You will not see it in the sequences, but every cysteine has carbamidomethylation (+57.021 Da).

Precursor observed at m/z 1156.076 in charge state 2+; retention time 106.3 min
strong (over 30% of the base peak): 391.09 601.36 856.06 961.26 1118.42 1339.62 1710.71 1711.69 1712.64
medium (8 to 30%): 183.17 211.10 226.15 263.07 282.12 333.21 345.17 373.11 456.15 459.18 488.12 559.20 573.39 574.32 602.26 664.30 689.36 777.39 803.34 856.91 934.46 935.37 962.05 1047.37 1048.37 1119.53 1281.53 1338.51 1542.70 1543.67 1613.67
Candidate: AGFDPLPAGFGYAIMNDIQSVK [secure]
Matched intensity: 72%
Backbone bonds with an ion: 13 of 21
Protein match: Acetylornithine aminotransferase (argD, D6GTY0)
Residues: 161-182
Organism: Filifactor alocis
Precursor neutral mass: 2310.137 Da
Peptide ends: one end was not made by the enzyme
Order taken from the database: A1-D4, G9-F10, D17-Q19, S20-K22
Annotation: y3 333.21, b4-H2O 373.11, b4 391.09, b5 488.12, a6 573.39, b6 601.36, b6 isotope 602.26, y6 689.36, y7 803.34, y16++ 856.06, y8 934.46, y8 isotope 935.37, y18++ 961.26, y9 1047.37, y10 1118.42, y10 isotope 1119.53, y11 1281.53, y12 1338.51, y14 1542.70, y14 isotope 1543.67, y15 1613.67, y16 1710.71, y16 isotope 1711.69

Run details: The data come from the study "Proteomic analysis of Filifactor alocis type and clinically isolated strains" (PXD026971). The sample derives from Filifactor alocis. Recorded for this sample: material: cells; medium: fastidious anaerobe agar; time: 3 days; extract: tryptic digest (PreOmics iST). The peptides result from digestion with trypsin. The fragmentation method was HCD, and the measurements were made on Orbitrap Fusion. Low-resolution MS/MS; allow 0.5 m/z on fragment masses.